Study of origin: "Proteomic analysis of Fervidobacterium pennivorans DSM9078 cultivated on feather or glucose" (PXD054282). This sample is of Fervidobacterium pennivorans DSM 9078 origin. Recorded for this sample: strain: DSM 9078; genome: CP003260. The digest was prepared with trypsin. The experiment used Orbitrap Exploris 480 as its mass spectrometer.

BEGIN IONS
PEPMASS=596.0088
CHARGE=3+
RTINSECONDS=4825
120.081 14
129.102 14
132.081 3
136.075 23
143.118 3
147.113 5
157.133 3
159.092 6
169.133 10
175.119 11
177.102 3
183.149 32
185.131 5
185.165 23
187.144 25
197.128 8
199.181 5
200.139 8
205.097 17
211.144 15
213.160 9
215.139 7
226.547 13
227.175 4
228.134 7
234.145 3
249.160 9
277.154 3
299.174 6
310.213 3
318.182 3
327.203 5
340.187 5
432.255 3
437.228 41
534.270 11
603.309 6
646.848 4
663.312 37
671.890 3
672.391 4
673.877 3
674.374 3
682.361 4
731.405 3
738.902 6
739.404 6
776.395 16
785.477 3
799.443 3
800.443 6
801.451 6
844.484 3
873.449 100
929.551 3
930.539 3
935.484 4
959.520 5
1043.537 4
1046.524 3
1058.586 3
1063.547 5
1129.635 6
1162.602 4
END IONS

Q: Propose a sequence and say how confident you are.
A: IPVIAYAVDLKIEGER
P(correct): 99%

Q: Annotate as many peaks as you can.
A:
  175.119 y1
  603.309 y5
  731.405 y6
  844.484 y7
  959.520 y8
  1058.586 y9
  1129.635 y10
  646.848 y11++
  682.361 y12++
  738.902 y13++
  211.144 b2
  310.213 b3
  183.149 a2
  136.075 Imm-Y
  739.404 y13++ isotope
Likely co-fragmented peptide: FGIPIEMVER (2+, m/z 595.81): b2 205.097, b3 318.182, y4 534.270, y5 663.312, y6 776.395, y7 873.449